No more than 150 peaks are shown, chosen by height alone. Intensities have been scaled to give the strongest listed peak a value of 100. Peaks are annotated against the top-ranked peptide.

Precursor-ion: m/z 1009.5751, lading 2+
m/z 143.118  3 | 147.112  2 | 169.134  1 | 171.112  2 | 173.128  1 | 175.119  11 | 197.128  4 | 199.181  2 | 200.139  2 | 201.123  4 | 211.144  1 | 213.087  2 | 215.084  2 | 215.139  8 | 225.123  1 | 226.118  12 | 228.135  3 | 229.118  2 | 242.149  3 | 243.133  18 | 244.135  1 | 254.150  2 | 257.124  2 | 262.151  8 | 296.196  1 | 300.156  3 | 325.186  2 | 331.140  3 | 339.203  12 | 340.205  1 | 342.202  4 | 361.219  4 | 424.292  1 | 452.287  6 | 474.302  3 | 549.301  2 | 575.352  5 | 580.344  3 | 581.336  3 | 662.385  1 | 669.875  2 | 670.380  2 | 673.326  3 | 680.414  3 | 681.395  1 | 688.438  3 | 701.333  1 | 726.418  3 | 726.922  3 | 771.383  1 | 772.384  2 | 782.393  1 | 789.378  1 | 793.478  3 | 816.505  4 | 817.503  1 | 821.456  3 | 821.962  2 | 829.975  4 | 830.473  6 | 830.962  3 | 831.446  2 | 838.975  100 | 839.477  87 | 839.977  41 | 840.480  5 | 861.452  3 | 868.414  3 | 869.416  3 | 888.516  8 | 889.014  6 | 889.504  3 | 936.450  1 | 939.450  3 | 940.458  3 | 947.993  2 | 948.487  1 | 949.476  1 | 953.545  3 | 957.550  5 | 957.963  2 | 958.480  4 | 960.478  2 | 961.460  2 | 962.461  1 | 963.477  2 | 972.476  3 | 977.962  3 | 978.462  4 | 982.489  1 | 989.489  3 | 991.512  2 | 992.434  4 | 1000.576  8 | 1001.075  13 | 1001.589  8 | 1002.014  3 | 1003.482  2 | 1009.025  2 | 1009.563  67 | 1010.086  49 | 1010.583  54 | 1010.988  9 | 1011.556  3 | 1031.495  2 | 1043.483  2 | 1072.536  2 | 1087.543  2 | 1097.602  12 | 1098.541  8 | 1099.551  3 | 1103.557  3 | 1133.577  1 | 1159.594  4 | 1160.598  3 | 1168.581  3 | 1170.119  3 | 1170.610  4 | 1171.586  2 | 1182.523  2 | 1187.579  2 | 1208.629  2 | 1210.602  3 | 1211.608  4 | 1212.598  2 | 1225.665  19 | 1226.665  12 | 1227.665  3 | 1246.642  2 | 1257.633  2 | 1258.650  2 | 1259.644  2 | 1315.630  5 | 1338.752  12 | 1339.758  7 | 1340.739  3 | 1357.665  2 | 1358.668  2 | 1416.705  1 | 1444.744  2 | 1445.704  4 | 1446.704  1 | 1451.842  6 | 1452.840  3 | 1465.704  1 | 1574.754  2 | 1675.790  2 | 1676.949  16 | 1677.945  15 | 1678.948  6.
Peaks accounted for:
  175.119 y1 +R
  262.151 y2 +S
  361.219 y3 +V
  474.302 y4 +L
  575.352 y5 +T
  688.438 y6 +L
  816.505 y7 +Q
  953.545 y8 +H
  1097.602 y10 +SG
  549.301 y10++
  1225.665 y11 +Q
  1338.752 y12 +I
  669.875 y12++
  1451.842 y13 +L
  726.418 y13++
  1676.949 y15 +PQ
  838.975 y15++
  888.516 y16++ +V
  243.133 b2 +EL
  342.202 b3 +V
  793.478 b7
  1208.629 y11-NH3
  829.975 y15-H2O++
  830.473 y15-NH3++
  225.123 b2-H2O
  662.385 b6-H2O
  215.139 a2
  1000.576 precursor-H2O++
  1001.075 precursor-NH3++
  169.134 int. VP-CO
  197.128 int. VP
  226.118 int. PQ
  242.149 int. QL
  325.186 int. VPQ
  339.203 int. PQL
  452.287 int. PQLI
  580.344 int. PQLIQ
  244.135 b2 iso1
  340.205 int. PQL iso1
  670.380 y12++ iso1
  726.922 y13++ iso1
  817.503 y7 iso1
  839.477 y15++ iso1
  839.977 y15++ iso2
  840.480 y15++ iso3
  889.014 y16++ iso1
  1226.665 y11 iso1
  1227.665 y11 iso2
  1339.758 y12 iso1
  1452.840 y13 iso1
  1677.945 y15 iso1
  1678.948 y15 iso2
Shortlist:
#1 ELVPQLIQSGHQLTLVSR: 99%
Mods: none
Molecular formula: C89H152N26O27
Explained intensity: 56%
Backbone bonds with an ion: 14 of 17
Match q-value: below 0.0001
Measured neutral mass: 2017.136 Da

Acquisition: Conditions of this sample: organism: Synechococcus; treatment: cyanophage infection. The digestion used trypsin. The peptide ions were fragmented by HCD; the mass spectrometer was Q Exactive.